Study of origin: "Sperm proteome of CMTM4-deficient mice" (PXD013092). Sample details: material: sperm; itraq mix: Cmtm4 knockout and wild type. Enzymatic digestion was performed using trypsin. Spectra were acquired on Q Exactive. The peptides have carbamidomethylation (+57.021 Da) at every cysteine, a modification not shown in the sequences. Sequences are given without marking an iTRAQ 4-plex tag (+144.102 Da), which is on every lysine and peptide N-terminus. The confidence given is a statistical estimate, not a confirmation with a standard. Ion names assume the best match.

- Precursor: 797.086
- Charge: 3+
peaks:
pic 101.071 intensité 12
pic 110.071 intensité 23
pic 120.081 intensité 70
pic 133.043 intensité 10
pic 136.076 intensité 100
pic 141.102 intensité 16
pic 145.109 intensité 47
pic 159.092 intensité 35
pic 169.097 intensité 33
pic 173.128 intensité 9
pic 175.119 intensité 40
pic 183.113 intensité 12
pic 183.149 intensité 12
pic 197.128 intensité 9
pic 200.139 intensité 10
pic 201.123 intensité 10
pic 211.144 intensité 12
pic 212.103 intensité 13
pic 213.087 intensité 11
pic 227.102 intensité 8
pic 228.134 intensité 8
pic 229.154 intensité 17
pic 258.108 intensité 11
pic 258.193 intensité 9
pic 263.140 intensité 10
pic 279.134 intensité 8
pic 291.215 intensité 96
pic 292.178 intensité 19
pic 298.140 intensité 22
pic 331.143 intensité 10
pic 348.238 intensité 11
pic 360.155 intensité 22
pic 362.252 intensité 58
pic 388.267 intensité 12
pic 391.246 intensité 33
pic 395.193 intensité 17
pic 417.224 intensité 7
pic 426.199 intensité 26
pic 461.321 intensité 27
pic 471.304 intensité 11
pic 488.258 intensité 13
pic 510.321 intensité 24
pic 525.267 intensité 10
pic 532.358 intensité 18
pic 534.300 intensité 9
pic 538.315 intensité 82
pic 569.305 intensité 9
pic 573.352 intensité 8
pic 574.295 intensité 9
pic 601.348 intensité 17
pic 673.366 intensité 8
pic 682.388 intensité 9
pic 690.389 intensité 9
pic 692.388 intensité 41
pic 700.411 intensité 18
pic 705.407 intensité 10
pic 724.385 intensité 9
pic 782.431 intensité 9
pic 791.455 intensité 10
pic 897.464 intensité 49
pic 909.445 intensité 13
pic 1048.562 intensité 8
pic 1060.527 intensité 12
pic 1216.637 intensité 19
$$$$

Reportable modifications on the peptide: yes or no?
No modification to report.

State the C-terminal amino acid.
Residue: lysine (K).

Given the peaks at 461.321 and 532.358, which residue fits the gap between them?
With a residue mass of 71.037, alanine (A) matches the gap of 71.037.

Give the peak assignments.
m/z 291.215: y1 +K
m/z 362.252: y2 +A
m/z 461.321: y3 +V
m/z 532.358: y4 +A
m/z 692.388: y5 +C
m/z 791.455: y6 +V
m/z 1048.562: y8 +EQ
m/z 292.178: b1 +F
m/z 391.246: b2 +V
m/z 538.315: b3 +F
m/z 782.431: b5 +PF
m/z 897.464: b6 +D
m/z 1060.527: b7 +Y
m/z 510.321: a3
m/z 141.102: PA-CO internal
m/z 169.097: PA internal
m/z 183.149: LP-CO internal
m/z 200.139: QV-CO internal
m/z 211.144: LP internal
m/z 228.134: QV internal
m/z 258.108: EQ internal
m/z 298.140: PAE internal
m/z 331.143: VCA internal
m/z 360.155: PFD internal
m/z 426.199: PAEQ internal
m/z 525.267: PAEQV internal
m/z 101.071: Imm-Q
m/z 120.081: Imm-F
m/z 133.043: Imm-C(cam)
m/z 136.076: Imm-Y
m/z 145.109: whole tag

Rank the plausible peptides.
FVFPFDYLPAEQVCAVAK
Match probability: 99%
Other candidates: none

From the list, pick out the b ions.
b1, b2, b3, b5, b6 and b7.